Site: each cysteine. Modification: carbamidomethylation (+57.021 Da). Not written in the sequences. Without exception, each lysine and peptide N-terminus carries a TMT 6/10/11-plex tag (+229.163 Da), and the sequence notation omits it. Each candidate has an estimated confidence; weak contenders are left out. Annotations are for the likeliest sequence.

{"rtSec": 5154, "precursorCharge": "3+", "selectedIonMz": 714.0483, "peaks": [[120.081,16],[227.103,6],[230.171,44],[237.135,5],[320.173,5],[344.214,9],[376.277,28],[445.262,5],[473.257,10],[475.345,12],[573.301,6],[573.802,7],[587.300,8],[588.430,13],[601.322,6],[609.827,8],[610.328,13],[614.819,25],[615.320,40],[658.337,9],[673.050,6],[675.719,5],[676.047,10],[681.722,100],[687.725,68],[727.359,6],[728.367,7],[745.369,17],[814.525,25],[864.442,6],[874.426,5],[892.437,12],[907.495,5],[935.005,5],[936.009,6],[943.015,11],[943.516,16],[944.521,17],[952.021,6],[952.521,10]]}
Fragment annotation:
- imm F, 120.081
- cleaved tag, 230.171
- b1, 344.214
- y1, 376.277
- a2, 445.262
- b2, 473.257
- y2, 475.345
- b8 2+, 573.301
- b8 2+ 13C, 573.802
- b3, 587.300
- y3, 588.430
- b9-H3PO4 2+, 614.819
- b4, 658.337
- b5-H2O, 727.359
- b5, 745.369
- y5, 814.525
- a6, 864.442
- b6-H2O, 874.426
- b6, 892.437
First choice: NENASFPRT(ph)PELVK - 0.99
Modified residues: phosphorylation on T9
Formula: C86[13C]8H153N22[15N]2O30P
Calculated monoisotopic mass: 2139.1131 Da
Precursor mass error: +4.6 ppm
Explained intensity: 42%
Bonds covered: 11 of 13
Order not shown by the fragments: P7-R8, P10-E11

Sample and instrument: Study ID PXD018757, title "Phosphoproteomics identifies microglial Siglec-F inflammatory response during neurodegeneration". Taxon: Mus musculus. Peptides were generated by digestion with trypsin. Fragmented using HCD.